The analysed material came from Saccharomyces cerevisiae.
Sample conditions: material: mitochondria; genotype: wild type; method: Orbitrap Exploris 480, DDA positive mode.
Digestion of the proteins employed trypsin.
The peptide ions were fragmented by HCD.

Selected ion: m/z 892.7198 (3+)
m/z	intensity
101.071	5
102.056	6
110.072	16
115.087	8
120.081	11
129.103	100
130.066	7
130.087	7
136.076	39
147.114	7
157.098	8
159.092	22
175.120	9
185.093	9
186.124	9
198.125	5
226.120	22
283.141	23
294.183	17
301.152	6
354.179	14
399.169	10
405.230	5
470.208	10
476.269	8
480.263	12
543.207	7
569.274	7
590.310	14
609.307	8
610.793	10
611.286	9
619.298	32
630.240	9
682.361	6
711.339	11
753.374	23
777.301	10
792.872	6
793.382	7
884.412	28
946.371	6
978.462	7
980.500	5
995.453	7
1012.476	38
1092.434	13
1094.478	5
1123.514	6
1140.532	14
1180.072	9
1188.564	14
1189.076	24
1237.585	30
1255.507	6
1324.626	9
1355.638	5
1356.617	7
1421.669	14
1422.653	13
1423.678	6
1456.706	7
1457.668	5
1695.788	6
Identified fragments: Y immonium = 136.076; y_8 = 1012.476; y_10(2+) = 619.298; y_10 = 1237.585; y_7 = 884.412; y_6 = 753.374; W immonium = 159.092; internal PQ = 226.120; internal PQQ = 354.179; y_9 = 1140.532; y_12 = 1421.669; y_5 = 590.310; b_9 = 1092.434; F immonium = 120.081; y_12(2+) = 711.339; b_7 = 777.301; b_6 = 630.240; y_1 = 175.120; y_11 = 1324.626; b_2 = 185.093; y_4 = 476.269; a_2 = 157.098; internal PDSNE = 543.207; y_8-17 = 995.453; E immonium = 102.056; y_13(2+) = 792.872; y_9-17 = 1123.514; b_10 = 1255.507; b_8-17 = 946.371; Q immonium = 101.071; internal PQ-28 = 198.125; y_3 = 405.230
Leading candidate: SPDSNEFWEYPSPQQMYNAMVR - fairly confident
Precursor mass error: -1.7 ppm
Matched intensity: 53%
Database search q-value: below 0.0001
Protein match: Holocytochrome-c synthase (CYC3, P06182)
Protein positions: 85-106
Species: Saccharomyces cerevisiae
Neutral mass: 2675.138 Da